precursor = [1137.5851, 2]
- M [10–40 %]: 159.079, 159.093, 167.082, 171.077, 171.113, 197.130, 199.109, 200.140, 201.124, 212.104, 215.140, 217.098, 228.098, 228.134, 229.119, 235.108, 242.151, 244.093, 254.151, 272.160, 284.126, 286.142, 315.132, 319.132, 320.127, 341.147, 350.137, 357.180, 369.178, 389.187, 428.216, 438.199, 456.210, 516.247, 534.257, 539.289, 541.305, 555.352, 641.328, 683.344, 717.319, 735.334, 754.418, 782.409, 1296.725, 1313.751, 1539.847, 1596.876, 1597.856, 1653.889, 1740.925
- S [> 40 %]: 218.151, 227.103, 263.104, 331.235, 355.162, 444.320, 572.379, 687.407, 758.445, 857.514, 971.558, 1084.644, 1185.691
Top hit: FDLGTSGGPEQTLNVADQLIAK (confidence 0.99)
Calculated monoisotopic mass: 2273.1539 Da | Precursor mass error: +0.7 ppm | Backbone bonds with an ion: 16 of 21 | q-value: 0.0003 | Order not fixed by the main ion series: F1-D2, L3-T5, P9-E10, A21-K22
Identified fragments: 159.079 int. GT, 171.113 int. LG, 197.130 int. TL-H2O, 199.109 int. PE-CO, 200.140 y2-H2O, 201.124 y2-NH3, 212.104 int. GGP, 215.140 int. TL, 218.151 y2, 227.103 int. PE, 228.134 int. LN, 229.119 int. DL, 235.108 a2, 242.151 int. QL, 244.093 int. DQ, 254.151 int. LGT-H2O, 263.104 b2, 272.160 int. LGT, 284.126 int. GPE, 286.142 int. DLG, 315.132 int. ADQ, 331.235 y3, 341.147 int. GGPE, 355.162 int. PEQ, 357.180 int. DQL, 428.216 int. ADQL, 444.320 y4, 456.210 int. PEQT, 516.247 b5-H2O, 534.257 b5, 555.352 y5-NH3, 572.379 y5, 683.344 int. PEQTLN, 687.407 y6, 717.319 b8-H2O, 735.334 b8, 758.445 y7, 857.514 y8, 971.558 y9, 1084.644 y10, 1185.691 y11, 1296.725 y12-NH3, 1313.751 y12, 1539.847 y14, 1596.876 y15, 1653.889 y16, 1740.925 y17

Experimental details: Enzyme: trypsin. Instrument: Q Exactive; fragmentation: HCD.